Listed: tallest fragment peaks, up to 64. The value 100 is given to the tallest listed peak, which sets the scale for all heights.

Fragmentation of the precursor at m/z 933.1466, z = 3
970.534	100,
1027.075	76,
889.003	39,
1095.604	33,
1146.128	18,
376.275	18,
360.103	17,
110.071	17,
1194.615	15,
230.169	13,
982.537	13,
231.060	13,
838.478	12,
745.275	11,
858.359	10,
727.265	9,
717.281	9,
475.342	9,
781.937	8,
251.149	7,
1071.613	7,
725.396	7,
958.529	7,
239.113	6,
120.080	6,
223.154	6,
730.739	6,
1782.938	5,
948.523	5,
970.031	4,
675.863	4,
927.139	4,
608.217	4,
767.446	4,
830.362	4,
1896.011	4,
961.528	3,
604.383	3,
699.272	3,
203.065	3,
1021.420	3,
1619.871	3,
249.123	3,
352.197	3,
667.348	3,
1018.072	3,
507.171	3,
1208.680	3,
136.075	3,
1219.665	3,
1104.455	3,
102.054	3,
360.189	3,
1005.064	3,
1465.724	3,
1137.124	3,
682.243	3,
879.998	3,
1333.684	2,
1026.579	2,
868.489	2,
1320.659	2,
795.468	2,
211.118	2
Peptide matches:
#1 DDEFTHLYTLIVRPDNTYEVK[TMT6plex] (near certain, 99%)
PTMs: a TMT 6/10/11-plex tag on K21 | Formula: C124[13C]4H194N29[15N]O40 | Theoretical neutral mass: 2796.4173 Da | Matched intensity: 89% | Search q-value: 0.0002 | Protein: Calreticulin (CALR, A0ABI8ARZ6) | Position in protein: 165-185 | Neutral mass: 2796.418 Da | Order not shown by the fragments: P14-D15
Assigned peaks:
970.534 y14++
1027.075 y15++
889.003 y13++
1095.604 y16++
1146.128 y17++
376.275 y1
360.103 b3
110.071 imm. H
1194.615 y8
230.169 whole tag
982.537 y6
231.060 b2
838.478 y12++
745.275 b6
858.359 b7
727.265 b6-H2O
717.281 a6
475.342 y2
781.937 y11++
251.149 int HL
725.396 y10++
239.113 int TH
120.080 imm. F
223.154 int HL-CO
675.863 y9++
927.139 precursor-H2O+++
608.217 b5
767.446 y4
830.362 a7
961.528 y14-H2O++
604.383 y3
203.065 a2
1021.420 b8
249.123 int FT
352.197 int THL
667.348 y9-NH3++
1018.072 y15-H2O++
507.171 b4
136.075 imm. Y
1219.665 y18++
1104.455 b9-H2O
102.054 imm. E
1137.124 y17-H2O++
879.998 y13-H2O++
1333.684 y9-NH3
868.489 y5
211.118 int TH-CO

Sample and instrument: Taxon: Felis catus. For digestion, trypsin was used. Note that the instrument was Orbitrap Fusion Lumos.